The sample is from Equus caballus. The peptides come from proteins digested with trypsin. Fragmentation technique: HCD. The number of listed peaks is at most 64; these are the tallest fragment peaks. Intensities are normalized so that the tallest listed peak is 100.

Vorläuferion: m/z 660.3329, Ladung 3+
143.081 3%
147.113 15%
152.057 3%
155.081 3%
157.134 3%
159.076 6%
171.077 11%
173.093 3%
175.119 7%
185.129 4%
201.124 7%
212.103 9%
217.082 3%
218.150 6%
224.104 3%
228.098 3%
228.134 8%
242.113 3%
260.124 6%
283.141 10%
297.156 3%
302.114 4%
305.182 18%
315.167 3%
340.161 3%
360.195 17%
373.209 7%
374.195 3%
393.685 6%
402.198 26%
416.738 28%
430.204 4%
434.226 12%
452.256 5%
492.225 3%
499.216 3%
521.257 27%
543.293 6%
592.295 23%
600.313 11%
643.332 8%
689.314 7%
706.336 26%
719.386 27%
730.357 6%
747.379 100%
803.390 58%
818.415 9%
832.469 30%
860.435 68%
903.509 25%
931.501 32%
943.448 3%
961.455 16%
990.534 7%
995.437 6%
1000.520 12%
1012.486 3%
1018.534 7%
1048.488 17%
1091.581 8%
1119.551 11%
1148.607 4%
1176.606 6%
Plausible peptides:
1. SGERLGFIASTGPNASESAK (0.98)
Mods: none | Theoretical neutral mass: 1977.9756 Da | Mass error: +0.7 ppm | Intensity explained: 70% | Bond coverage: 14 of 19 | Specificity: one end was not made by the enzyme | Stretches of unproven order: S1-R4, I8-A9, T11-G12
Assignments:
147.113  y(1)
155.081  internal GP
157.134  internal IA-CO
159.076  internal AS
185.129  internal IA
201.124  y(2)-NH3
212.103  internal PN
217.082  internal SE
218.150  y(2)
242.113  internal AST-H2O
260.124  internal AST
283.141  internal PNA
305.182  y(3)
340.161  internal GPNA
373.209  internal IAST
374.195  b(7)++
393.685  y(8)-NH3++
402.198  y(8)++
430.204  b(4)
434.226  y(4)
499.216  internal PNASE
521.257  y(5)
543.293  b(5)
592.295  y(6)
600.313  b(6)
689.314  y(7)-NH3
706.336  y(7)
719.386  a(7)
730.357  b(7)-NH3
747.379  b(7)
803.390  y(8)
903.509  a(9)
931.501  b(9)
943.448  y(10)-H2O
961.455  y(10)
990.534  a(10)
1000.520  b(10)-H2O
1018.534  b(10)
1048.488  y(11)
1148.607  a(12)
1176.606  b(12)